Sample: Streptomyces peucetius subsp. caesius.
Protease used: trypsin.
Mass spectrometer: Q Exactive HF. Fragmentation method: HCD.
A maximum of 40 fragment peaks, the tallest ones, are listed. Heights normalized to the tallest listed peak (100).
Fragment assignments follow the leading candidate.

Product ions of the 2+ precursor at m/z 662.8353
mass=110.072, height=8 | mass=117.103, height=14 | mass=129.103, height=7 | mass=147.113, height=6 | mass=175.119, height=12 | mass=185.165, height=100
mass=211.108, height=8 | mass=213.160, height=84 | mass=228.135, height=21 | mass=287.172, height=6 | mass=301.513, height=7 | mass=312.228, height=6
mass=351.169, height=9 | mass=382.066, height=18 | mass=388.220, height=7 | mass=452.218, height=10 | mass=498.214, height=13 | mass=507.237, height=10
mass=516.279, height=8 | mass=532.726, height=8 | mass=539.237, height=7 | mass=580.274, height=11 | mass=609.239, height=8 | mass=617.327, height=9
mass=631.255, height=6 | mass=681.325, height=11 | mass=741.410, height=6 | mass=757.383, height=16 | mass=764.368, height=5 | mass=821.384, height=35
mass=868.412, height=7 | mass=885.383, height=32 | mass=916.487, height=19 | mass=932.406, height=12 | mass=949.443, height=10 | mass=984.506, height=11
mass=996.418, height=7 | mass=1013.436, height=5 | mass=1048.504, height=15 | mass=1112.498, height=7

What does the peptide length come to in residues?
13 residues long.

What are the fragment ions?
129.10 = y1-H2O, 147.11 = y1, 185.17 = a2, 213.16 = b2, 228.14 = int(VQ), 287.17 = y3-CH4SO, 312.23 = b3, 351.17 = y3, 388.22 = y4-CH4SO, 452.22 = y4, 498.21 = y10-H2O 2+, 516.28 = y6-CH4SO, 580.27 = y6, 617.33 = y7-CH4SO, 681.33 = y7, 821.38 = y9-CH4SO, 885.38 = y9, 949.44 = y10-CH4SO, 996.42 = y10-NH3, 1013.44 = y10, 1048.50 = y11-CH4SO, 1112.50 = y11

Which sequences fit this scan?
VIVQGM[Oxidation]TGATGM[Oxidation]K
How sure: confident
Runners-up: none found

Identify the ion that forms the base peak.
You are looking at a2 at m/z 185.165, which corresponds to the first 2 residues (VI), charge 1+, minus CO.

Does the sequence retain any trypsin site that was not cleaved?
None were missed.

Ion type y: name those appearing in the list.
y1, y3, y4, y6, y7, y9, y10 and y11.